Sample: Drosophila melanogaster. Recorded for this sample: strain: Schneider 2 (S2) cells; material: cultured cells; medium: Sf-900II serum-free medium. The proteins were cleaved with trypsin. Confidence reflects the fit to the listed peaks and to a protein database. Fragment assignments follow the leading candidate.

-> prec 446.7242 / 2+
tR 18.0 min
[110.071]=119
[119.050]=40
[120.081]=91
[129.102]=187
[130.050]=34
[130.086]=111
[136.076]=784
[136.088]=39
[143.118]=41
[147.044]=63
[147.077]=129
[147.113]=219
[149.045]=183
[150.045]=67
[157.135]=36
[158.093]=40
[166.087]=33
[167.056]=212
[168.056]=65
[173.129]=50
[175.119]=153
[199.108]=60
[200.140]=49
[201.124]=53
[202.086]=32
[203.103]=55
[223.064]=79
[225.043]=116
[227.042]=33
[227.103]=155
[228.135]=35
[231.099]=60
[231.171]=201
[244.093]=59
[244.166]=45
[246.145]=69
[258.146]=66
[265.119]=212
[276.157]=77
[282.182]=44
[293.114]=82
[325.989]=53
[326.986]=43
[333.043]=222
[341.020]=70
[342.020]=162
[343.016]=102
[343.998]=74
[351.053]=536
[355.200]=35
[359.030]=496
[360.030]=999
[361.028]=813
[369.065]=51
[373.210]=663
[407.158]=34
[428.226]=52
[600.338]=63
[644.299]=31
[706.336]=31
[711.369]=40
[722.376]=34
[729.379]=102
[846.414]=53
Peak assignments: y1-H2O = 129.10, y1-NH3 = 130.09, Imm-Y = 136.08, y1 = 147.11, y2-H2O = 258.15, a2 = 265.12, y2 = 276.16, b2 = 293.11, y3-H2O = 355.20, y3 = 373.21, b3 = 407.16, y5 = 600.34, y6-H2O = 711.37, y6 = 729.38
Shortlist:
#1 YENIPEK: 0.99
Modifications: none
Calculated monoisotopic mass: 891.4338 Da
Matched intensity: 30%
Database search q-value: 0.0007
From protein: Eukaryotic translation initiation factor 3 subunit B (eIF3b, Q0E940)
Protein positions: 145-151
Organism: Drosophila melanogaster
Precursor neutral mass: 891.434 Da